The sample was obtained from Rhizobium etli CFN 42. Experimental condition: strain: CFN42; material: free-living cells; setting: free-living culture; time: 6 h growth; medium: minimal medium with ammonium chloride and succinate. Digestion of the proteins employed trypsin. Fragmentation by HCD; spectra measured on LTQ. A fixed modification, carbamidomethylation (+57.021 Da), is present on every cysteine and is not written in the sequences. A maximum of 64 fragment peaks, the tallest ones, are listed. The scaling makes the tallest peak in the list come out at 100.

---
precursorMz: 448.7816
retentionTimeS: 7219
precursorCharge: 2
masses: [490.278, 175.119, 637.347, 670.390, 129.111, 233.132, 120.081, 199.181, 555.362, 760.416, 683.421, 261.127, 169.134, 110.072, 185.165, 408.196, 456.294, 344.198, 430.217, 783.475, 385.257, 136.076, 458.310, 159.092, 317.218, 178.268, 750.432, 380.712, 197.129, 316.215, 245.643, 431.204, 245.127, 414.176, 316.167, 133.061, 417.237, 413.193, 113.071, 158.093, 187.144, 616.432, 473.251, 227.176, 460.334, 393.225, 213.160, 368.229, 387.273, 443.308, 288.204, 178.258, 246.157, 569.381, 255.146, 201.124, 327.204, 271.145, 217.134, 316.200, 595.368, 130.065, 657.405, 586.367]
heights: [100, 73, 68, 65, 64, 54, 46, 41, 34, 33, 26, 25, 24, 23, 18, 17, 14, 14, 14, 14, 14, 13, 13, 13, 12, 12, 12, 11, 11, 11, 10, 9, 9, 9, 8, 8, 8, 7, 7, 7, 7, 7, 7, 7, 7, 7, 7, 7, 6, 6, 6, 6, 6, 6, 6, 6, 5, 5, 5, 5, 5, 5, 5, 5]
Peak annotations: {"175.119": "y1", "288.204": "y2", "385.257": "y3", "555.362": "y5", "670.390": "y6", "783.475": "y7", "227.176": "b2", "158.093": "y1-NH3", "368.229": "y3-NH3", "199.181": "a2"}
ID: LLDGLPLR
Assignment confidence: very strong
Mods: none
Precursor error: -0.5 ppm
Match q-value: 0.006
Protein: RNA polymerase sigma factor protein, ECF family (RHE_PF00056, Q2JZN6)
Location: 127-134
Taxon: Rhizobium etli
Probably mixed in: M[Oxidation]LFPFAR (2+), giving y2 246.157, b2 261.127, y3 393.225, b3 408.196, y4 490.278, y5 637.347, y6 750.432